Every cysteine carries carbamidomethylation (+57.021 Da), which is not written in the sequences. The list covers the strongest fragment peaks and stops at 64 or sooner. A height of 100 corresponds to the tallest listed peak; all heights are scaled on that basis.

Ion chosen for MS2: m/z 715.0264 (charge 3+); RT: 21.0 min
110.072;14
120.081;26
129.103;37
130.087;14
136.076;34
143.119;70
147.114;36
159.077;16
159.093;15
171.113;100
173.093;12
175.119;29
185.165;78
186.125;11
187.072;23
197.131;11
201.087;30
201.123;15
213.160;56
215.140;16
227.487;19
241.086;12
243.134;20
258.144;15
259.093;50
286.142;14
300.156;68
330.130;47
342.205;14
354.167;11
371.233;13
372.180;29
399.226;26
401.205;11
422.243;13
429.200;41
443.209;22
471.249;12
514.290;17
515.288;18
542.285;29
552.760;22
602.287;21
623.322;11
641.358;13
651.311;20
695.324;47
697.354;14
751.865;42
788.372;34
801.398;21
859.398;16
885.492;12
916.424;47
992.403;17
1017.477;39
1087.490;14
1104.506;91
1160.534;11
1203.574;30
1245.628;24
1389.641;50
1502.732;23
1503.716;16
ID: VAEEIVLGEVSTGAHNDFQK
Reliability: 0.99
Mods: none
Elemental formula: C93H147N25O33
Monoisotopic mass: 2142.0593 Da
Error: -0.9 ppm
Explained intensity: 83%
Cleavages seen: 15 of 19
Precursor neutral mass: 2142.057 Da
Labelled peaks: 110.072 is immonium H | 120.081 is immonium F | 129.103 is y1-H2O | 130.087 is y1-NH3 | 143.119 is a2 | 147.114 is y1 | 159.077 is int(TG) | 171.113 is b2 | 173.093 is int(AE-CO) | 185.165 is int(IV-CO) | 187.072 is int(GE) | 201.087 is int(AE) | 213.160 is int(IV) | 215.140 is int(EI-CO) | 243.134 is int(EI) | 258.144 is y2-NH3 | 259.093 is int(EE) | 286.142 is int(GEV) | 300.156 is b3 | 330.130 is int(AEE) | 342.205 is int(EIV) | 354.167 is int(EEI-H2O) | 372.180 is int(EEI) | 399.226 is int(VLGE) | 401.205 is a4 | 422.243 is y3 | 429.200 is b4 | 471.249 is int(EEIV) | 514.290 is a5 | 542.285 is b5 | 552.760 is y10 2+ | 602.287 is y11 2+ | 641.358 is b6 | 651.311 is y5 | 695.324 is y13 2+ | 751.865 is y14 2+ | 788.372 is y6 | 801.398 is y15 2+ | 859.398 is y7 | 916.424 is y8 | 1017.477 is y9 | 1087.490 is y10-NH3 | 1104.506 is y10 | 1203.574 is y11 | 1389.641 is y13 | 1502.732 is y14

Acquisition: enzyme=trypsin. MS2 spectra: HCD, acquired on Q Exactive HF.